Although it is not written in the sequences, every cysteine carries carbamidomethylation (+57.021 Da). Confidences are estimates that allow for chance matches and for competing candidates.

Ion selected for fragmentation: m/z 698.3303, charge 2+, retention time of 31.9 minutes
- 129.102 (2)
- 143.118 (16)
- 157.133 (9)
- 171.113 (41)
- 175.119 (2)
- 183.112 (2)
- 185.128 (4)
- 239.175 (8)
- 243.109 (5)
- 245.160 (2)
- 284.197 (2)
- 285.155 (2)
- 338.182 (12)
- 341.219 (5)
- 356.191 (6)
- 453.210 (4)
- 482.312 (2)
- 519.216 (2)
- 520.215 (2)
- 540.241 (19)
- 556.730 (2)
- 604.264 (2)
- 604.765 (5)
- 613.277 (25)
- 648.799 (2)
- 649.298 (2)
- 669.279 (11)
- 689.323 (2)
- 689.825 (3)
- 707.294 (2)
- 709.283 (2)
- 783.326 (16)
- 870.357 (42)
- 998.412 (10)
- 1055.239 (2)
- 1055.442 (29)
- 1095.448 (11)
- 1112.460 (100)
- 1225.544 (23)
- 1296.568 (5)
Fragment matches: y2 +RY at 338.182, y3 +D at 453.210, y4 +S at 540.241, y5 +E at 669.279, y6 +N at 783.326, y7 +S at 870.357, y8 +Q at 998.412, y9 +G at 1055.442, y10 +G at 1112.460, y10 2+ at 556.730, y11 +I at 1225.544, y11 2+ at 613.277, y12 +A at 1296.568, y12 2+ at 648.799, b2 +VA at 171.113, b3 +I at 284.197, b4 +G at 341.219, y9-H2O 2+ at 519.216, y11-H2O 2+ at 604.264, y11-NH3 2+ at 604.765, a2 at 143.118, prec-H2O 2+ at 689.323, int AI-CO at 157.133, int AI at 185.128, int GGQ at 243.109, int IGGQ at 356.191, y12 2+ M+1 at 649.298, prec-H2O 2+ M+1 at 689.825
Peptide matches:
- VAIGGQSNESDRY	99%
Monoisotopic mass: 1394.6426 Da
Explained intensity: 91%
Backbone bonds with an ion: 11 of 12
Species: Homo sapiens
Order not shown by the fragments: R12-Y13

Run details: Organism: Homo sapiens. Note that fragmentation was by HCD.